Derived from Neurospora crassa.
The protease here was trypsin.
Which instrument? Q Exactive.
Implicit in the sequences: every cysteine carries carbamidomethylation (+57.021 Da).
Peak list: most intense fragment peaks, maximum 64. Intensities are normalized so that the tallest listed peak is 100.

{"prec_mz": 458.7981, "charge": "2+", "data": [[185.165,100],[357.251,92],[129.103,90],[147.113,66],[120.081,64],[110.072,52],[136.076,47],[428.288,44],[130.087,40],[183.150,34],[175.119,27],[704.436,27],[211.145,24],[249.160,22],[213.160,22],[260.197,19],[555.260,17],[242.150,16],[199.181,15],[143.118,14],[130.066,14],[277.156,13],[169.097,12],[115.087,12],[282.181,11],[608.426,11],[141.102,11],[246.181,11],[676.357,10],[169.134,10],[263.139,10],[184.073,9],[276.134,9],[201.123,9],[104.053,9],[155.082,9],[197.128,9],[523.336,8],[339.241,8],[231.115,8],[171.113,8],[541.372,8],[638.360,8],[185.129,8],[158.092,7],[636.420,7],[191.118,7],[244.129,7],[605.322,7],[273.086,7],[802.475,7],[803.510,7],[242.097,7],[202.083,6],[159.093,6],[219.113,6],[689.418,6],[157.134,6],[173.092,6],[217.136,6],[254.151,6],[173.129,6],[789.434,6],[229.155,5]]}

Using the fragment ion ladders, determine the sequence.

For the precursor at m/z 458.7981 in charge state 2+, the neutral mass is 915.582 Da.

y ions: C-terminus first, starting mass water plus a proton (19.018):
y1 147.113: +128.095 = K
y2 260.197: +113.084 = L/I
y3 357.251: +97.054 = P
y4 428.288: +71.037 = A
y5 541.372: +113.084 = L/I
y6 704.436: +163.064 = Y
y7 803.510: +99.074 = V
Last y ion to MH+: 113.08 = L/I

Answer: the peptide is IVYIAPLK, with calculated mass 915.579 Da. Telling L from I takes more than these masses.

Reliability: 0.99
Fragment annotation: 185.165 = a2, 357.251 = y3, 129.103 = y1-H2O, 147.113 = y1, 136.076 = Y immonium, 428.288 = y4, 130.087 = y1-NH3, 704.436 = y6, 213.160 = b2, 260.197 = y2, 282.181 = int(IAP), 339.241 = y3-H2O, 541.372 = y5, 803.510 = y7